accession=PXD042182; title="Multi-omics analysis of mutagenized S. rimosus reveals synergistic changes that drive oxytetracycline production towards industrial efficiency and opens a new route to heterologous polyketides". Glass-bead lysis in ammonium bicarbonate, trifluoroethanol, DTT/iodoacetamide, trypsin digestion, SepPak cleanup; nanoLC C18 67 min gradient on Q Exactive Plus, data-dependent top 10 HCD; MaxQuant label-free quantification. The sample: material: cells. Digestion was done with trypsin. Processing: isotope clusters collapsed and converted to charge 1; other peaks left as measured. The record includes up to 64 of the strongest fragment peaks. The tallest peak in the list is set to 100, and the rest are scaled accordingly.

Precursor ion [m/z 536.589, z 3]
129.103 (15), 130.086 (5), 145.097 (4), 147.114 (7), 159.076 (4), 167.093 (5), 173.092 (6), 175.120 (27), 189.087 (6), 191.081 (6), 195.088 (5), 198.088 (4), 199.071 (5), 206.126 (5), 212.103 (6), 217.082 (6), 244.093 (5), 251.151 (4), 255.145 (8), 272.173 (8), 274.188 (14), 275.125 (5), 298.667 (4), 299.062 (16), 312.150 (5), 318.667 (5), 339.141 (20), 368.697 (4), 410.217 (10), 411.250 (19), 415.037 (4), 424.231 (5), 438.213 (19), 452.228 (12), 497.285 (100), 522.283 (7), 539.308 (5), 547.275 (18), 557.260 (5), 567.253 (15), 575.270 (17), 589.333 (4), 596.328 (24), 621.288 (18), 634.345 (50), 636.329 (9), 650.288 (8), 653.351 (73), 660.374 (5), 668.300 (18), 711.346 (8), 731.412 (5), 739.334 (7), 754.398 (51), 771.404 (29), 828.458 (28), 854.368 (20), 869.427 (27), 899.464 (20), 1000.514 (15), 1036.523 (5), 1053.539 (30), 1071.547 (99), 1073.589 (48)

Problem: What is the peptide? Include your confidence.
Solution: SGGHLDTADTGGQHVR
Certainty: confident

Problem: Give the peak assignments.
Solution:
175.120  y1
206.126  y3^2
274.188  y2
275.125  b6-H2O^2
298.667  y5^2
318.667  y6-NH3^2
339.141  b4
368.697  y7-H2O^2
411.250  y3
424.231  a5
452.228  b5
522.283  y4-NH3
539.308  y4
567.253  b6
596.328  y5
636.329  y6-NH3
650.288  b7-H2O
653.351  y6
668.300  b7
711.346  a8
739.334  b8
754.398  y7
854.368  b9
869.427  y8

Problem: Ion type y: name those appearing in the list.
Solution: y1, y2, y3, y4, y5, y6, y7 and y8.

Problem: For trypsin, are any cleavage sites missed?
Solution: Missed sites: 0.

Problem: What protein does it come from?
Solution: Trehalose-phosphate synthase (otsA, A0ABY3Z2D3), residues 69 to 84.